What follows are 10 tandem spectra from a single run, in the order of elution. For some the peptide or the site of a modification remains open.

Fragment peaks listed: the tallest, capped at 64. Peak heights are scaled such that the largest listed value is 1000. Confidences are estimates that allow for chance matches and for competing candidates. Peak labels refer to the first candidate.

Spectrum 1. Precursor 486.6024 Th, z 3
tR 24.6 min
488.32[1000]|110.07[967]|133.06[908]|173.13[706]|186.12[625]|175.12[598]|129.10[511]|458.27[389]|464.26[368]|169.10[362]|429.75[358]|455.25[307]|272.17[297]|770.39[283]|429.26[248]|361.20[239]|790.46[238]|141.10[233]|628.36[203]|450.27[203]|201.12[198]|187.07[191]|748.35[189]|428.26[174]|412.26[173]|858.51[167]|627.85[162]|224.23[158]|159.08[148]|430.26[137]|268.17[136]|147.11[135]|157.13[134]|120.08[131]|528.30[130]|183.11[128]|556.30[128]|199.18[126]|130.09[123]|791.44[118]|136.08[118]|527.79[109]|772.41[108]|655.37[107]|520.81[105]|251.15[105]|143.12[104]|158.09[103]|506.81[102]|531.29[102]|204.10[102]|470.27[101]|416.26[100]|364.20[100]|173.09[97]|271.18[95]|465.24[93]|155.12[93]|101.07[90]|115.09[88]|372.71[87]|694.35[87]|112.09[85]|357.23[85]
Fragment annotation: immonium H at 110.07, y1 at 133.06, a2 at 173.13, b2-H2O at 183.11, y2-NH3 at 187.07, b2 at 201.12, y2 at 204.10, int. VPA at 268.17, b8^2 at 464.26, int. HLVD at 465.24, b9^2 at 520.81, int. PAHHL at 556.30, b11^2 at 627.85, b11^2+i at 628.36, int. PAHHLV at 655.37, b7 at 790.46
Assignment: TVK[Carbamidomethyl]VPAHHLVDAN (0.35); else TVKVPAH[Carbamidomethyl]HLVDAN (0.25); else [Carbamidomethyl]-TVKVPAHHLVDAN (0.10); else anything else (0.30)
Measured neutral mass: 1456.785 Da

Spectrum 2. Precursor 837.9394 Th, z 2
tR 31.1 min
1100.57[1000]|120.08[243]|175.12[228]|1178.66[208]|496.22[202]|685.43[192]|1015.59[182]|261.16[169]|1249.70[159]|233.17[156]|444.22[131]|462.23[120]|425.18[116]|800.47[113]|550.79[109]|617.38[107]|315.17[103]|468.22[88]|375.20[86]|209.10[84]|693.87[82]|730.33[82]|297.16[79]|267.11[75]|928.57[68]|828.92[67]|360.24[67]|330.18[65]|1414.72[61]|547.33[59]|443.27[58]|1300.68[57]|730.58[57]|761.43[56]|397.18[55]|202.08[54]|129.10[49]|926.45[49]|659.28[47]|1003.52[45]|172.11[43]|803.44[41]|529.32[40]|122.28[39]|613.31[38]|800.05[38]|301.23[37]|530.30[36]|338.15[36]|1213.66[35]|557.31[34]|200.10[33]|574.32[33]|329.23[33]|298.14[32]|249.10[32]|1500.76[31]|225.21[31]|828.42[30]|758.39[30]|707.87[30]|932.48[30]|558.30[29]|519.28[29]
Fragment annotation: y1 at 175.12, int. AEH at 338.15, a4 at 397.18, b4 at 425.18, a5 at 468.22, b5 at 496.22, b6 at 659.28, y7 at 685.43, y13^2 at 693.87, y14^2 at 758.39, y8 at 800.47, precursor-H2O^2 at 828.42, precursor-NH3^2 at 828.92, y9 at 928.57, y10 at 1015.59, y11 at 1178.66, y12 at 1249.70
Assignment: SAEHAYSKDGGLAVLR as its M+1 isotope (0.99)
Molecular formula: C72H116N22O24
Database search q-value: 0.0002
Measured neutral mass: 1673.864 Da (M+1 peak)
Likely co-fragmented peptide: FLNSLPAEADKEGKR (2+), giving b2 at 261.16, y3 at 360.24, b3 at 375.20, b4 at 462.23, y5 at 617.38, y7 at 803.44, y8 at 932.48, y9 at 1003.52, y10 at 1100.57, y11 at 1213.66, y12 at 1300.68, b14 at 1500.76

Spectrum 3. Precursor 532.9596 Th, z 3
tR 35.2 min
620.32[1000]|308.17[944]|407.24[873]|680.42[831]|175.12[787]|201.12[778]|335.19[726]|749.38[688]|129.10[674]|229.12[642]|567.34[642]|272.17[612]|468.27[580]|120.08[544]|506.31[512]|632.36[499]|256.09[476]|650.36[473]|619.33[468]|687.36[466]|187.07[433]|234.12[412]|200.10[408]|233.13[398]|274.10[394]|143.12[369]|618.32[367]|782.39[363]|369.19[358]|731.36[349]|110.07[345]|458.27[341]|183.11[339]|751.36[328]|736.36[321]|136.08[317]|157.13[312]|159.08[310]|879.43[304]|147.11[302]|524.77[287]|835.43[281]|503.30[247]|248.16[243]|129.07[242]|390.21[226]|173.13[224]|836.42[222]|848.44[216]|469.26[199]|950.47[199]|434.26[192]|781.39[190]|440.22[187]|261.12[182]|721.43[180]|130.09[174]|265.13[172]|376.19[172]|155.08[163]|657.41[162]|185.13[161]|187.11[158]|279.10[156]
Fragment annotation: immonium H at 110.07, y1-H2O at 129.10, y1-NH3 at 130.09, a1 at 143.12, y1 at 147.11, y2 at 248.16, b2 at 308.17, y3 at 335.19, b3 at 407.24, y4 at 434.26, b4 at 506.31, y6 at 620.32, b6-H2O at 632.36, b6 at 650.36, y7-H2O at 731.36, y8 at 848.44
Assignment: [Carbamidomethyl]-IHVVSGVVEGEVSTK (0.70); else IH[Carbamidomethyl]VVSGVVEGEVSTK (0.05); else anything else (0.25)
Measured neutral mass: 1595.857 Da

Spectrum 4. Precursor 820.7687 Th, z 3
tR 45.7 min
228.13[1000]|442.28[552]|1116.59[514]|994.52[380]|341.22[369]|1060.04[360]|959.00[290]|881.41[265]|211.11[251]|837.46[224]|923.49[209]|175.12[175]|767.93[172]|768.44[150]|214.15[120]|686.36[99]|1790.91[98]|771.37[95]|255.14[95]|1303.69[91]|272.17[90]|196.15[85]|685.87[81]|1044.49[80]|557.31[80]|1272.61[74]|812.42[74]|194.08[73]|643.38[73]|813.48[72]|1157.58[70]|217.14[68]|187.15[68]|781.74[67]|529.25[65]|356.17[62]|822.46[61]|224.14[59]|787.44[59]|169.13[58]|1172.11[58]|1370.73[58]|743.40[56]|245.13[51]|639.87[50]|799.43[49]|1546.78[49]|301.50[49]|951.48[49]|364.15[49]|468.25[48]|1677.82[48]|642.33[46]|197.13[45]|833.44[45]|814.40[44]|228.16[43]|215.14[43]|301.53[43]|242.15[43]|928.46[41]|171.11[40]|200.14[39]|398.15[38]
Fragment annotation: int. GI at 171.11, y1 at 175.12, int. TL-CO at 187.15, int. TL-H2O at 197.13, a2 at 200.14, b2-NH3 at 211.11, int. QL-CO at 214.15, int. TL at 215.14, int. LM-CO at 217.14, b2 at 228.13, int. QL at 242.15, int. LM at 245.13, y2-NH3 at 255.14, y2 at 272.17, b3 at 341.22, y4 at 442.28, y5 at 557.31, y7 at 814.40, y15^2 at 837.46, y17^2 at 923.49, y8 at 951.48, y18^2 at 959.00, y19^2 at 994.52, y20^2 at 1060.04, y21^2 at 1116.59, y22-NH3^2 at 1172.11, y12 at 1303.69
Assignment: VQLMAAGDTLRPLAAHQEDGIPR as its M+1 isotope (0.99)
Molecular formula: C105H175N33O33S
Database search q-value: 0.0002
Measured neutral mass: 2459.284 Da (M+1 peak)

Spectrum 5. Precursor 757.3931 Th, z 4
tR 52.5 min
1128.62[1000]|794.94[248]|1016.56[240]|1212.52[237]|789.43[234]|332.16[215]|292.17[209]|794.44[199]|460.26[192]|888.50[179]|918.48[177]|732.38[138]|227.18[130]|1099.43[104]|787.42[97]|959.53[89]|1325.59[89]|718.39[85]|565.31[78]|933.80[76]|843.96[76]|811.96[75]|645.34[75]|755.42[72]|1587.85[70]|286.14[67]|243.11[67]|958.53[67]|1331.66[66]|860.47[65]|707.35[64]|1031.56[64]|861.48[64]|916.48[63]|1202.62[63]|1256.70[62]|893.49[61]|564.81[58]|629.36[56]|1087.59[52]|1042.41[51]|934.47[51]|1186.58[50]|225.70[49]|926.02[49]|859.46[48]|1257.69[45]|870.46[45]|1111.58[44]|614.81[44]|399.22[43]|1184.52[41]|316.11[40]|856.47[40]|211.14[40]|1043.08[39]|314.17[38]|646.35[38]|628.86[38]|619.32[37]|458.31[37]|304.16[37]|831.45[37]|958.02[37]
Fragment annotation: b2 at 227.18, int. IGD at 286.14, int. PAY at 332.16, b4 at 399.22, int. PAYK at 460.26, y10^2 at 564.81, y10^2+i at 565.31, y11^2 at 628.86, y17^3 at 629.36, y5 at 645.34, y6 at 732.38, y14^2 at 794.44, y14^2+i at 794.94, y7 at 831.45, y8 at 918.48, y25^3 at 933.80, y9 at 1031.56, y10-NH3 at 1111.58, y10 at 1128.62, y11 at 1256.70, b12 at 1325.59, y14 at 1587.85
Assignment: LIGDLMEHC[Carbamidomethyl]AQGIPAYKPLSVSGYHIR as its M+1 isotope (0.90)
Molecular formula: C135H213N37O38S2
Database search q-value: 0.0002
Measured neutral mass: 3025.543 Da (M+1 peak)

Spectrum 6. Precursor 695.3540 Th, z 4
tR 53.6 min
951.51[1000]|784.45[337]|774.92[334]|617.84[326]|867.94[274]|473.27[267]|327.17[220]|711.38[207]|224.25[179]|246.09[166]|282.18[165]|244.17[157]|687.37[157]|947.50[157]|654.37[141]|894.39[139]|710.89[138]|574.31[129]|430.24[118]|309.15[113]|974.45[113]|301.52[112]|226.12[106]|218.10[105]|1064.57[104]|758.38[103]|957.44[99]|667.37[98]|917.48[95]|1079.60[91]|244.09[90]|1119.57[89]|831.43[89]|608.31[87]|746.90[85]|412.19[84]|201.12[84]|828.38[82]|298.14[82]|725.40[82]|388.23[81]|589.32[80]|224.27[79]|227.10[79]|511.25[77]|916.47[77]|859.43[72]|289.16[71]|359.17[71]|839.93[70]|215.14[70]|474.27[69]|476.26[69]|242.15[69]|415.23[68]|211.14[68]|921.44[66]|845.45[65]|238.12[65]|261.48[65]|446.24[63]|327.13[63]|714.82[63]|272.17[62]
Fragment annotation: int. ADG at 244.09, b4-H2O at 412.19, y4 at 430.24, y13^3 at 474.27, b5-H2O at 511.25, y10^2 at 589.32, y11^2 at 617.84, y12^2 at 667.37, y13^2 at 710.89, y13^2+i at 711.38, y15^2 at 774.92, y17-NH3^2 at 859.43, y17^2 at 867.94, y18^2 at 917.48
Assignment: VDNTVADGATVGEGASVGPFAYLRPGTR as its M+1 isotope (0.90)
Molecular formula: C120H189N35O41
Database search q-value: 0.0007
Measured neutral mass: 2777.387 Da (M+1 peak)

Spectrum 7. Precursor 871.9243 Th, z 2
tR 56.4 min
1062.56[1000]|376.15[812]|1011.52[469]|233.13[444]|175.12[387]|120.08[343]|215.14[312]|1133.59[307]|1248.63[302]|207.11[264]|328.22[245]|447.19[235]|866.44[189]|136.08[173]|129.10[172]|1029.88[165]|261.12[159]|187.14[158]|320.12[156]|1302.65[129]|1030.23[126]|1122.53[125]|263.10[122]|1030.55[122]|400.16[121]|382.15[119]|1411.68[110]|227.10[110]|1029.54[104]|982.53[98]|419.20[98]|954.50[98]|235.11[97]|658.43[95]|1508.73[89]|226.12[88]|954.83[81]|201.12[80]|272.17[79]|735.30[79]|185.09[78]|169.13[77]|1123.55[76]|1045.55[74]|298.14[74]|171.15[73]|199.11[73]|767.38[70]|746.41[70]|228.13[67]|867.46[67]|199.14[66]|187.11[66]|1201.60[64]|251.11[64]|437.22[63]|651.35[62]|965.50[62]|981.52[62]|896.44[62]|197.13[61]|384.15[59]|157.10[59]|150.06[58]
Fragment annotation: immonium F at 120.08, immonium Y at 136.08, y1 at 175.12, a2 at 207.11, b2 at 235.11, int. PYD at 376.15, y3 at 437.22, int. PYDA at 447.19, y5 at 651.35, y7 at 866.44, y8 at 965.50, y9-NH3 at 1045.55, y9 at 1062.56, y10 at 1133.59, y11 at 1248.63, y12 at 1411.68, y13 at 1508.73
Assignment: SFPYDAPVSQTLFDR (0.99)
Molecular formula: C80H115N19O25
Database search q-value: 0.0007
Measured neutral mass: 1741.834 Da

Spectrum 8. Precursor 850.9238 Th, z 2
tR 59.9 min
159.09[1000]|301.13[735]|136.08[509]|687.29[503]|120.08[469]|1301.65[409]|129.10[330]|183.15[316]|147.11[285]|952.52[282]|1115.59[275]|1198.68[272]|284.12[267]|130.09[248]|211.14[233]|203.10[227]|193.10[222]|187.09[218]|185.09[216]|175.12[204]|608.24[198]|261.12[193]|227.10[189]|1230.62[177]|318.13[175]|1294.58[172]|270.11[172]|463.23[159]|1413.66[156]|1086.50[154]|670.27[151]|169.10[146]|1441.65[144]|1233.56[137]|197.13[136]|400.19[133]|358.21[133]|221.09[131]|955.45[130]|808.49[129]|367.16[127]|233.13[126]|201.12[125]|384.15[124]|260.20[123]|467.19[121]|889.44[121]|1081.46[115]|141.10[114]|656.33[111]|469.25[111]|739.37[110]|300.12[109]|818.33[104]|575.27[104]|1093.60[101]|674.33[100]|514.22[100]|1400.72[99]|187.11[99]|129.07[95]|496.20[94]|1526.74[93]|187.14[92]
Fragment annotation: immonium F at 120.08, y1-H2O at 129.10, y1-NH3 at 130.09, immonium Y at 136.08, y1 at 147.11, immonium W at 159.09, y2 at 260.20, b3 at 301.13, b4 at 400.19, b6 at 608.24, b10 at 1081.46, y9 at 1093.60, y10 at 1230.62, b12 at 1294.58, y11 at 1301.65, y12 at 1400.72, a13 at 1413.66, b13 at 1441.65
Assignment: GGWVADYPVNVNFIK with a sodium ion in place of a proton (+21.982 Da) (unlocalised) (0.90)
Measured neutral mass: 1699.833 Da

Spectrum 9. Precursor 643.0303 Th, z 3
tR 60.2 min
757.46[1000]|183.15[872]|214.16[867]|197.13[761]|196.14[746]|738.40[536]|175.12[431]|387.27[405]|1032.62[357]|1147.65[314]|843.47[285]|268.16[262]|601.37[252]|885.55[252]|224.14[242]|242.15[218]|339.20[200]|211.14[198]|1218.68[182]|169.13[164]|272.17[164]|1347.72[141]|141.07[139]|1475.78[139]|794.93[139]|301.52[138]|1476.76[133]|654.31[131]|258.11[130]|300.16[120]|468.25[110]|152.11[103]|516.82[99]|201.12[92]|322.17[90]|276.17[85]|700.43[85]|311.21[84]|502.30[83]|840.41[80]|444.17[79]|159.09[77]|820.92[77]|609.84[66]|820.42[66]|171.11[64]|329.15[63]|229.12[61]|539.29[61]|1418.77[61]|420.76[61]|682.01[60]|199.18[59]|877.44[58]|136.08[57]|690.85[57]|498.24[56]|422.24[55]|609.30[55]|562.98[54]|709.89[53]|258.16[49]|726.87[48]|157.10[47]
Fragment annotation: int. GV at 157.10, int. IG at 171.11, y1 at 175.12, int. LP-CO at 183.15, int. DL-CO at 201.12, int. LP at 211.14, a2 at 214.16, b2-H2O at 224.14, int. DL at 229.12, b2 at 242.15, int. GAE at 258.11, int. PIG at 268.16, int. FK at 276.17, a3 at 311.21, b3-NH3 at 322.17, b3 at 339.20, y3 at 387.27, int. PIGAE at 468.25, y4 at 502.30, y9^2 at 516.82, int. PIGAEA at 539.29, y5 at 601.37, y11^2 at 609.84, y6 at 700.43, y13^2 at 709.89, y14^2 at 738.40, y7 at 757.46, y15^2 at 794.93, y16^2 at 843.47, b9-H2O at 877.44, y8 at 885.55, y9 at 1032.62, y10 at 1147.65, y11 at 1218.68, y12 at 1347.72, y13 at 1418.77, y14 at 1475.78
Assignment: QLPIGAEADFKGVVDLVR (0.99)
Molecular formula: C87H143N23O26
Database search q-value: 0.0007
Measured neutral mass: 1926.069 Da

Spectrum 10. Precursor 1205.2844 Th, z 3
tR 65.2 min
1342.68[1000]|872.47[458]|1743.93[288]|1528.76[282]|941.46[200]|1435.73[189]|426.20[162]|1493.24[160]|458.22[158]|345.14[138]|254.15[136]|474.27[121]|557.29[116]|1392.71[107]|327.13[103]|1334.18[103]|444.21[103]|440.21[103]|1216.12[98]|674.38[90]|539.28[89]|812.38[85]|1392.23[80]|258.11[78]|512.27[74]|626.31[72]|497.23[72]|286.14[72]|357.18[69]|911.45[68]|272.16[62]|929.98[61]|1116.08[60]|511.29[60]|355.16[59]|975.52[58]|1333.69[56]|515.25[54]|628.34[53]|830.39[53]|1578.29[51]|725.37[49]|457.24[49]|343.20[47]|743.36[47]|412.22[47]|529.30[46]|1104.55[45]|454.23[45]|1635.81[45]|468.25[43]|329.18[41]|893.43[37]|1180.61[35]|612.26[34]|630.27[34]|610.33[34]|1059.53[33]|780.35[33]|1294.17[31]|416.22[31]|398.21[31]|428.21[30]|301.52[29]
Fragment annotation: b3-H2O at 254.15, int. AAD at 258.11, b3 at 272.16, int. ADV at 286.14, y6-NH3^2 at 329.18, b4 at 343.20, int. SAAD at 345.14, int. AADV at 357.18, b5-H2O at 440.21, int. PGVAE at 454.23, y4-NH3 at 457.24, b5 at 458.22, y4 at 474.27, b6-H2O at 539.28, b6 at 557.29, b7-H2O at 610.33, b7 at 628.34, y6 at 674.38, b8 at 743.36, b9-H2O at 812.38, b9 at 830.39, y16^2 at 872.47, b10-H2O at 911.45, y17^2 at 929.98, y9 at 975.52, y20^2 at 1059.53, y10 at 1104.55, y21^2 at 1116.08, y22^2 at 1180.61, y23^2 at 1216.12, y25^2 at 1294.17, y26-H2O^2 at 1333.69, y26-NH3^2 at 1334.18, y26^2 at 1342.68, y27^2 at 1392.23, y28^2 at 1435.73, y29^2 at 1493.24, y30^2 at 1528.76, y31^2 at 1578.29, y32^2 at 1635.81, y16 at 1743.93
Assignment: LSAADVADSVPGVAELSATN[Deamidated]GRLLAEEATESIPTTR as its M+1 isotope (0.90)
Molecular formula: C152H254N42O59
Measured neutral mass: 3612.831 Da (M+1 peak)

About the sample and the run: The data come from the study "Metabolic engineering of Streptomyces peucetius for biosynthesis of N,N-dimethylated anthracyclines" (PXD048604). Sample origin: Streptomyces peucetius subsp. caesius. Digest: trypsin. Mass spectrometer Q Exactive HF, fragmentation HCD.